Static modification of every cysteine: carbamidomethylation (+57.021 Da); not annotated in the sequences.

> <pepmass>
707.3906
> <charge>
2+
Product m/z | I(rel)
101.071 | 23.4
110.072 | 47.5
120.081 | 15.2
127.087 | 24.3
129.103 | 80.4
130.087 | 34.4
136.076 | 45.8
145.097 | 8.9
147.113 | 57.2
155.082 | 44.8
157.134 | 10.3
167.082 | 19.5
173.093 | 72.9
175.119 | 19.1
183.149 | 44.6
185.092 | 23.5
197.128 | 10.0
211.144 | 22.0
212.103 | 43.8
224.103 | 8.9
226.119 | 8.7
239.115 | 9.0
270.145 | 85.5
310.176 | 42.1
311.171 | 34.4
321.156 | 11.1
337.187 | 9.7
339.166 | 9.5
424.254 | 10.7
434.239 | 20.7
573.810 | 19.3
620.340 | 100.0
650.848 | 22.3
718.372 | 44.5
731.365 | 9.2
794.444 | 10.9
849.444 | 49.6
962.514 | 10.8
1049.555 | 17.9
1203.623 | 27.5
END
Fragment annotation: y1 = 147.113; y2 = 310.176; y5 = 620.340; y7 = 849.444; y9 = 1049.555; y10²⁺ = 573.810; y11 = 1203.623; y12²⁺ = 650.848; b2 = 211.144; b8 = 794.444; y1-H2O = 129.103; y1-NH3 = 130.087; y6-NH3 = 731.365; b5-H2O = 434.239; a2 = 183.149; internal PG-CO = 127.087; internal PG = 155.082; internal PS-H2O = 167.082; internal PS = 185.092; internal PN = 212.103; internal QP = 226.119; internal PNV = 311.171; internal PGPS = 339.166; immonium Q = 101.071; immonium Y = 136.076
Possible peptides:
#1 LPGPSITQPNVYK (99%)
Theoretical neutral mass: 1412.7664 Da; Intensity explained: 69%; Bonds covered: 8 of 12; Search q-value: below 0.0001; Protein's organism: Neurospora crassa

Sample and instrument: Sample source (organism): Neurospora crassa. Recorded for this sample: strain: FGSC 2489; genotype: wild type; medium: Vogel's salts, pre-grown on 2% sucrose; treatment: D-galacturonic acid + L-rhamnose; dose: 1 mM each; time: 2 minute. The proteins had been digested by trypsin. The spectra were recorded on Q Exactive.